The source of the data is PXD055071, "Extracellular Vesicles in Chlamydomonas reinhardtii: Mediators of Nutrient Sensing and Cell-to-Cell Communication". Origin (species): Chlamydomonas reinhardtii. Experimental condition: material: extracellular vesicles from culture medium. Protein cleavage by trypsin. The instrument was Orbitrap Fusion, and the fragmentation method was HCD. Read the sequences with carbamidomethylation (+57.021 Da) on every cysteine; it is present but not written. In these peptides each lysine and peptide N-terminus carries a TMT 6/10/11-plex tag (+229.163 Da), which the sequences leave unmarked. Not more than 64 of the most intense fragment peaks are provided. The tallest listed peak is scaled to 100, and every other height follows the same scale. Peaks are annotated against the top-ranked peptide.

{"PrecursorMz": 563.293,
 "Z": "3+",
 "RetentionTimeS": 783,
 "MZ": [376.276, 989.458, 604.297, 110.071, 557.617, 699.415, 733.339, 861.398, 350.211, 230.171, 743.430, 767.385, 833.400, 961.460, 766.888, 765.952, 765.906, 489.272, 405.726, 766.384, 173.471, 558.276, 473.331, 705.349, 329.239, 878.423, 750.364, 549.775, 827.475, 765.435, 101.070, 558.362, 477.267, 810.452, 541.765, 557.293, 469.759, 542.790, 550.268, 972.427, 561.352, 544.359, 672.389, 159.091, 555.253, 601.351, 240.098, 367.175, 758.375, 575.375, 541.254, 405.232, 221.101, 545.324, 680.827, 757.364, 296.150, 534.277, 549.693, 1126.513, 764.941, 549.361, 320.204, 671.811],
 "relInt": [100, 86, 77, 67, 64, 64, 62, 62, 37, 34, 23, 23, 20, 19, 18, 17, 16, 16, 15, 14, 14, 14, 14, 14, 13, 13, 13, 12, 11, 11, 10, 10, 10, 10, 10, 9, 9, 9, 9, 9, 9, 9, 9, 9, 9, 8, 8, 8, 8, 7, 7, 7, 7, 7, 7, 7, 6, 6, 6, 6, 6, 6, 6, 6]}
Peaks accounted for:
- 376.276: y1
- 699.415: y3
- 350.211: y3²⁺
- 827.475: y4
- 542.790: y6²⁺
- 329.239: b1
- 489.272: b2
- 604.297: b3
- 733.339: b4
- 861.398: b5
- 989.458: b6
- 1126.513: b7
- 545.324: y2-NH3
- 810.452: y4-NH3
- 405.726: y4-NH3²⁺
- 469.759: y5-NH3²⁺
- 534.277: y6-NH3²⁺
- 671.811: y8-NH3²⁺
- 972.427: b6-NH3
- 555.253: b7-NH3²⁺
- 705.349: a4
- 833.400: a5
- 961.460: a6
- 557.293: prec-H2O³⁺
- 557.617: prec-NH3³⁺
- 101.070: imm(Q)
- 110.071: imm(H)
- 159.091: imm(W)
- 230.171: tag ion
Sequence: VCDEQQHWK
Match confidence: 99%
Mods: only the fixed ones
Chemical formula: C68[13C]8H116N18[15N]2O21S
Calculated monoisotopic mass: 1686.8554 Da
Matched intensity: 70%
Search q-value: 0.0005
Protein match: Clathrin heavy chain (CHLRE_02g101400v5, A0A2K3E2B8)
Protein's organism: Chlamydomonas reinhardtii
Observed mass: 1686.857 Da